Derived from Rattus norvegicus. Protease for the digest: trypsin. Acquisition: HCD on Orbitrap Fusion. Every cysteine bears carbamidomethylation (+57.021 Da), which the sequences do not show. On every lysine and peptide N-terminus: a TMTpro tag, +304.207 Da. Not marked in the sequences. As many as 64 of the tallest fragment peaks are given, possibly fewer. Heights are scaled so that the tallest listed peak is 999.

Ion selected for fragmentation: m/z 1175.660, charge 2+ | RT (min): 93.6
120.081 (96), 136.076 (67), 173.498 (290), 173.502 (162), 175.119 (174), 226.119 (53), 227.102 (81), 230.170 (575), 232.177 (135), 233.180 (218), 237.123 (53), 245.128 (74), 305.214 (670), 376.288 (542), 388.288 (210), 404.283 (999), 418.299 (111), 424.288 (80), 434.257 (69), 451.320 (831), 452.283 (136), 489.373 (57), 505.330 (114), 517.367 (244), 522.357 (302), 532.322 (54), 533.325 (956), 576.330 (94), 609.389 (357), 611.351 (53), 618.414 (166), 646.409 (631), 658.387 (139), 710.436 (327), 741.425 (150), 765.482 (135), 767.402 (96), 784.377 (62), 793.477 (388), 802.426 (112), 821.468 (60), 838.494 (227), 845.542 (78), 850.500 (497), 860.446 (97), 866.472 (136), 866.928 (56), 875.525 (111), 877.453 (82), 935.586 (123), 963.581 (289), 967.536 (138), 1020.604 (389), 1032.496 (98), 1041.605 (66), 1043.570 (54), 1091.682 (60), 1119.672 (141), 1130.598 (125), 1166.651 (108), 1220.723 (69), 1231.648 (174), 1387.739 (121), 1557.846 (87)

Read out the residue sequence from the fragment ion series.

Precursor m/z 1175.660, charge 2+, neutral mass 2349.305 Da.

The y ladder begins at 19.018 (water plus a proton) and is read from the C-terminus:
y1 451.320: +432.302 = K(+304.21)
y2 522.357: +71.037 = A
y3 609.389: +87.032 = S
y4 710.436: +101.047 = T
y5 838.494: +128.058 = Q
y6 967.536: +129.042 = E
y7 1130.598: +163.062 = Y
y8 1231.648: +101.050 = T
y(n) 1387.739: +156.091 = possibly R, or G + V (order not shown)
y(n) 1557.846: +170.107 = possibly A + V, or G + L/I (order not shown)
Intact peptide (MH+) less the final y ion: 792.47 = an unread stretch

For the b series, read from the N-terminus and start from a proton (1.007):
b1 404.283: +403.276 = V with the terminal +304.21
b2 533.325: +129.042 = E
b3 646.409: +113.084 = L/I
b4 793.477: +147.068 = F
b5 850.500: +57.023 = G
b6 963.581: +113.081 = L/I
b7 1020.604: +57.023 = G
b8 1119.672: +99.068 = V
b9 1220.723: +101.051 = T

This spectrum was matched to VELFGLGVTYEQTSAK, which has a computed mass of 2349.308 Da. The steps do not tell L from I, so the letters chosen there are not shown by the ladders.

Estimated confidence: 99%
Annotation: F immonium = 120.081, Y immonium = 136.076, cleaved tag = 305.214, a1 = 376.288, b1 = 404.283, y1 = 451.320, a2 = 505.330, y2 = 522.357, b2 = 533.325, y3 = 609.389, a3 = 618.414, b3 = 646.409, y4 = 710.436, a4 = 765.482, b4 = 793.477, y5-17 = 821.468, y5 = 838.494, b5 = 850.500, a6 = 935.586, b6 = 963.581, y6 = 967.536, b7 = 1020.604, a8 = 1091.682, b8 = 1119.672, y7 = 1130.598, precursor-18^2 = 1166.651, b9 = 1220.723, y8 = 1231.648, y10 = 1387.739, y12 = 1557.846